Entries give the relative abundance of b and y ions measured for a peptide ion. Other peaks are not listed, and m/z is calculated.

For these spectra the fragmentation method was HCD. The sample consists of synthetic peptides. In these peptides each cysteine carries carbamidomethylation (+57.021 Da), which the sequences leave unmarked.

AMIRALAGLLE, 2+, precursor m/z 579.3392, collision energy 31
148.060:280 <y1>|203.085:10 <b2>|261.145:430 <y2>|392.729:40 <b8^2+>|449.271:30 <b9^2+>|
472.270:20 <b4>|543.307:10 <b5>|656.391:60 <b6>|727.428:90 <b7>|784.450:360 <b8>|
842.509:10 <y8>|897.534:1000 <b9>|955.594:30 <y9>|1010.618:190 <b10>

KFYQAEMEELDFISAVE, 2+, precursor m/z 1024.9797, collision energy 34
148.060:430 <y1>|247.129:1000 <y2>|276.171:130 <b2>|318.166:60 <y3>|405.198:160 <y4>|
439.234:120 <b3>|514.231:100 <b8^2+>|567.293:180 <b4>|578.753:360 <b9^2+>|635.295:150 <b10^2+>|
638.330:240 <b5>|692.808:510 <b11^2+>|766.342:100 <b12^2+>|767.372:410 <b6>|866.400:50 <b14^2+>|
898.413:310 <b7>|1027.455:360 <b8>|1156.498:480 <b9>|1269.582:170 <b10>|1384.609:530 <b11>|
1531.677:50 <b12>

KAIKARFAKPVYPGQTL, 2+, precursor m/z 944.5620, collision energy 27
441.318:30 <b4>|515.282:1000 <y5>|668.457:30 <b6>|678.346:230 <y6>|687.424:180 <b12^2+>|
735.951:70 <b13^2+>|764.462:60 <b14^2+>|828.491:260 <b15^2+>|844.996:40 <y15^2+>|874.467:300 <y8>|
879.015:170 <b16^2+>|880.515:30 <y16^2+>|886.562:90 <b8>|1002.562:60 <y9>|1014.657:510 <b9>|
1210.778:210 <b11>|1373.842:770 <b12>|1447.806:20 <y13>|1527.916:30 <b14>

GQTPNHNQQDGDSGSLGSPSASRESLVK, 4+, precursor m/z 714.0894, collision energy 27
147.113:110 <y1>|186.087:753 <b2>|246.181:68 <y2>|287.135:397 <b3>|375.170:27 <b7^2+>|
384.188:14 <b4>|439.199:96 <b8^2+>|444.249:14 <y13^3+>|446.297:41 <y4>|503.228:96 <b9^2+>|
521.278:14 <y16^3+>|537.301:151 <y10^2+>|560.742:123 <b10^2+>|580.817:110 <y11^2+>|589.253:41 <b11^2+>|
609.328:877 <y12^2+>|635.290:27 <b6>|646.766:110 <b12^2+>|659.656:27 <y20^3+>|665.870:397 <y13^2+>|
690.282:82 <b13^2+>|709.386:356 <y14^2+>|718.793:55 <b14^2+>|737.897:808 <y15^2+>|749.333:41 <b7>|
762.309:41 <b15^2+>|781.413:767 <y16^2+>|786.042:82 <y23^3+>|818.851:14 <b16^2+>|824.057:110 <y24^3+>|
838.926:247 <y17^2+>|856.408:1000 <y25^3+>|867.437:548 <y18^2+>|877.391:96 <b8>|890.090:740 <y26^3+>|
924.950:521 <y19^2+>|988.980:68 <y20^2+>|1005.450:55 <b9>|1053.009:14 <y21^2+>|1073.595:123 <y10>|
1110.030:41 <y22^2+>|1120.477:27 <b10>|1160.627:27 <y11>|1177.498:14 <b11>|1217.648:55 <y12>|
1292.525:27 <b12>

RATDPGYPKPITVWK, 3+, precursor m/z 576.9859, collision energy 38
147.113:190 <y1>|271.140:20 <b5^2+>|329.193:20 <b3>|333.192:200 <y2>|432.261:40 <y3>|
444.220:1000 <b4>|484.800:10 <y8^2+>|533.308:90 <y4>|542.283:20 <b10^2+>|598.294:400 <b6>|
643.369:20 <y11^2+>|646.392:20 <y5>|649.349:10 <b12^2+>|743.445:270 <y6>|761.358:330 <b7>|
871.540:30 <y7>|968.593:70 <y8>|986.505:60 <b9>

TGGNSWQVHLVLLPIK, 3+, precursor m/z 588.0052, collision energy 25
147.113:50 <y1>|159.076:260 <b2>|216.098:100 <b3>|330.141:80 <b4>|357.250:120 <y3>|
417.173:30 <b5>|466.818:80 <y8^2+>|470.334:30 <y4>|484.223:40 <b9^2+>|516.352:70 <y9^2+>|
540.765:30 <b10^2+>|580.382:140 <y10^2+>|583.418:60 <y5>|590.299:30 <b11^2+>|646.841:40 <b12^2+>|
673.421:470 <y11^2+>|682.486:80 <y6>|703.383:30 <b13^2+>|716.937:560 <y12^2+>|751.909:20 <b14^2+>|
773.959:300 <y13^2+>|795.570:80 <y7>|802.470:1000 <y14^2+>|830.980:680 <y15^2+>|932.629:60 <y8>|
1031.698:20 <y9>|1159.756:20 <y10>

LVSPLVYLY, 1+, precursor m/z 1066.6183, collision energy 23
295.165:20 <y2>|300.192:20 <b3>|397.245:150 <b4>|458.229:20 <y3>|510.329:280 <b5>|
557.297:40 <y4>|609.397:1000 <b6>|767.434:720 <y6>|772.460:960 <b7>|854.466:340 <y7>|
885.544:960 <b8>

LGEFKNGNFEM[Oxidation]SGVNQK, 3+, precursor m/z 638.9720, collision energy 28
147.113:150 <y1>|171.113:440 <b2>|275.171:140 <y2>|300.155:290 <b3>|316.672:30 <y6^2+>|
389.214:470 <y3>|390.189:80 <y7^2+>|430.717:50 <b8^2+>|447.224:110 <b4>|454.711:40 <y8^2+>|
488.283:120 <y4>|504.251:90 <b9^2+>|528.245:90 <y9^2+>|545.304:420 <y5>|568.772:100 <b10^2+>|
575.319:60 <b5>|632.336:1000 <y6>|642.290:60 <b11^2+>|670.799:10 <y12^2+>|685.806:20 <b12^2+>|
689.362:80 <b6>|734.846:160 <y13^2+>|746.383:60 <b7>|779.372:820 <y7>|808.380:300 <y14^2+>|
860.426:450 <b8>|872.902:160 <y15^2+>|884.902:50 <b16^2+>|901.412:580 <y16^2+>|908.414:270 <y8>|
1007.495:150 <b9>|1055.483:90 <y9>|1136.537:80 <b10>|1226.547:50 <y11>|1340.590:60 <y12>

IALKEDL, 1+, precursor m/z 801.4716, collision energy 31
185.128:860 <b2>|298.213:320 <b3>|426.307:240 <b4>|504.266:1000 <y4>|555.350:1000 <b5>|
617.350:640 <y5>|670.377:500 <b6>

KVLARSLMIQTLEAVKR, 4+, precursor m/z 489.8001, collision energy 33
175.119:738 <y1>|201.645:49 <y3^2+>|228.171:49 <b2>|237.163:164 <y4^2+>|301.685:98 <y5^2+>|
303.214:131 <y2>|353.217:148 <y9^3+>|358.227:82 <y6^2+>|402.282:197 <y3>|408.751:66 <y7^2+>|
412.292:49 <b4>|414.585:16 <b11^3+>|450.278:230 <b8^2+>|472.780:33 <y8^2+>|473.319:607 <y4>|
506.820:344 <b9^2+>|539.315:49 <y14^3+>|570.850:246 <b10^2+>|577.010:164 <y15^3+>|594.842:33 <y10^2+>|
602.362:1000 <y5>|610.033:246 <y16^3+>|621.374:197 <b11^2+>|715.446:213 <y6>|816.494:180 <y7>|
899.549:49 <b8>|944.552:33 <y8>|1012.634:49 <b9>

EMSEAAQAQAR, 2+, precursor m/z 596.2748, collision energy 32
175.119:130 <y1>|246.156:190 <y2>|261.090:130 <b2>|287.159:20 <y5^2+>|348.122:40 <b3>|
374.215:210 <y3>|445.252:550 <y4>|548.202:30 <b5>|573.310:640 <y5>|619.239:30 <b6>|
644.347:1000 <y6>|715.385:920 <y7>|747.298:10 <b7>|818.335:20 <b8>|844.427:270 <y8>|
931.459:820 <y9>|1062.500:20 <y10>

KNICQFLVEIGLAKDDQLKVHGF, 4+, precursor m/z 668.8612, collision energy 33
166.086:280 <y1>|223.108:110 <y2>|230.121:30 <y4^2+>|258.634:20 <b4^2+>|315.171:20 <y8^3+>|
322.663:160 <b5^2+>|350.711:10 <y6^2+>|356.229:150 <b3>|360.167:860 <y3>|396.197:270 <b6^2+>|
452.739:170 <b7^2+>|457.586:30 <y12^3+>|459.235:190 <y4>|476.593:90 <y13^3+>|502.273:70 <b8^2+>|
514.288:120 <y14^3+>|516.260:110 <b4>|529.767:40 <y9^2+>|557.302:40 <y15^3+>|566.795:60 <b9^2+>|
587.330:160 <y5>|590.325:70 <y16^3+>|593.814:200 <y10^2+>|629.333:350 <y11^2+>|644.318:480 <b5>|
685.875:160 <y12^2+>|700.414:80 <y6>|714.386:1000 <y13^2+>|743.908:20 <b13^2+>|770.928:510 <y14^2+>|
791.387:670 <b6>|817.446:20 <b21^3+>|828.473:70 <y7>|835.449:450 <y15^2+>|836.453:270 <b22^3+>|
848.781:20 <y22^3+>|884.983:310 <y16^2+>|904.471:440 <b7>|941.525:70 <y17^2+>|943.500:60 <y8>|
1003.539:120 <b8>|1015.060:20 <y18^2+>|1058.526:120 <y9>|1132.582:140 <b9>|1186.621:60 <y10>|
1257.659:50 <y11>